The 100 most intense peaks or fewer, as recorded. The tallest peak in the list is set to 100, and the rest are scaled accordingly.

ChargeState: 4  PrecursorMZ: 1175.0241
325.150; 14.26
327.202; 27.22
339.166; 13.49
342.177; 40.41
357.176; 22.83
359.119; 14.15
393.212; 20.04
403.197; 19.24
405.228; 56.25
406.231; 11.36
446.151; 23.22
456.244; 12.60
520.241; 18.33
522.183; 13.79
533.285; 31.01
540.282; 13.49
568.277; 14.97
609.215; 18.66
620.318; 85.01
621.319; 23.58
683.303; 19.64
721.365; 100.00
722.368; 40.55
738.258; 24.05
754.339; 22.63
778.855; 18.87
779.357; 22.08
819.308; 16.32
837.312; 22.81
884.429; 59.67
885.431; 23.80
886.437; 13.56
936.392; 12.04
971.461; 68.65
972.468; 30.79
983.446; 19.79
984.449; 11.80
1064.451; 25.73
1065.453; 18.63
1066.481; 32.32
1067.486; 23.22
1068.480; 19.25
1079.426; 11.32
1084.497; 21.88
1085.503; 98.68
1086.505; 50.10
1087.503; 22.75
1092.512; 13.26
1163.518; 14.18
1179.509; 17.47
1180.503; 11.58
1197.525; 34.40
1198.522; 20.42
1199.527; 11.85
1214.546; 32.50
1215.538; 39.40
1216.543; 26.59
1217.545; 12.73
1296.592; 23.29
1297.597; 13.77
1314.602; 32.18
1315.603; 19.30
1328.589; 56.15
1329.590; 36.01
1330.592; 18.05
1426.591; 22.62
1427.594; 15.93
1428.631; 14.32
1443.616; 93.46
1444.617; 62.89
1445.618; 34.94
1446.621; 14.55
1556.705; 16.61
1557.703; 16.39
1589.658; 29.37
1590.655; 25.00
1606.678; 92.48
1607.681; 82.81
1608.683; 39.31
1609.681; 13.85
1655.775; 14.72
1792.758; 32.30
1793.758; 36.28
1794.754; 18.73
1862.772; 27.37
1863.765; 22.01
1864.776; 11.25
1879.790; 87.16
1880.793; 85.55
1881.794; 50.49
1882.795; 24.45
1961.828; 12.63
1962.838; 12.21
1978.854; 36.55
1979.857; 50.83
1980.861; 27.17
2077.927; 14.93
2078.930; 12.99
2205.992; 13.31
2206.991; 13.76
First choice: YGSLFDATQTMVNQVSDDQYEVQVVSWYDNENSYTSQMVR (near certain, 99%)
Modified residues: none | Formula: C203H298N52O73S2 | Monoisotopic mass: 4696.0646 Da | Matched intensity: 90% | Bonds covered: 25 of 39 | Protein's organism: Roseburia intestinalis | Precursor neutral mass: 4696.067 Da | Residues whose order the peaks leave open: Y1-F5, T8-Q9, N13-Q14, S16-V22, M38-R40
Fragment matches:
721.37,y6
1085.50,y9
1443.62,y12
1606.68,y13
1879.79,y15
1880.79,y15 M+1
620.32,y5
1607.68,y13 M+1
971.46,y8
1444.62,y12 M+1
884.43,y7
405.23,y3
1328.59,y11
1979.86,y16 M+1
1881.79,y15 M+2
1086.51,y9 M+1
722.37,y6 M+1
342.18,int. VNQ
1215.54,b11
1608.68,y13 M+2
1978.85,y16
1793.76,y14 M+1
1329.59,y11 M+1
1445.62,y12 M+2
1197.53,b11-H2O
1214.55,y10
1066.48,b10-H2O
1792.76,y14
1314.60,b12
533.29,y4
972.47,y8 M+1
1589.66,y13-NH3
1862.77,y15-NH3
327.20,int. VQV
1980.86,y16 M+2
1216.54,b11 M+1
1590.66,y13-NH3 M+1
1882.80,y15 M+3
885.43,y7 M+1
621.32,y5 M+1
1296.59,b12-H2O
446.15,int. SDDQ
1067.49,b10-H2O M+1
357.18,int. EVQ
1087.50,y9 M+2
754.34,b7
1426.59,y12-NH3
1863.77,y15-NH3 M+1
1084.50,b10
1198.52,b11-H2O M+1
983.45,b9
683.30,b6
1315.60,b12 M+1
1068.48,b10-H2O M+2
403.20,b4-H2O
1794.75,y14 M+2
520.24,int. QYEV
1330.59,y11 M+2
1556.71,b14
1557.70,b14 M+1
1427.59,y12-NH3 M+1
568.28,b5
2077.93,y17
1655.78,b15
1446.62,y12 M+3
359.12,int. DDQ
1609.68,y13 M+3
522.18,int. DDQY
1297.60,b12-H2O M+1
2206.99,y18 M+1
886.44,y7 M+2
339.17,int. EVQ-H2O
540.28,a5
2205.99,y18
2078.93,y17 M+1
1217.55,b11 M+2
1961.83,y16-NH3
456.24,int. EVQV
1962.84,y16-NH3 M+1
1199.53,b11-H2O M+2
984.45,b9 M+1
406.23,y3 M+1
1864.78,y15-NH3 M+2

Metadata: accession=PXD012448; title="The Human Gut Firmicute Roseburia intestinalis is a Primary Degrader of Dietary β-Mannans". Biological source: Roseburia intestinalis L1-82. The sample: strain: L1-82; genome: PRJNA30005; medium: YCFA with 0.5% glucose; time: mid-exponential phase. Enzyme: trypsin. Mass spectrometer Q Exactive, fragmentation HCD.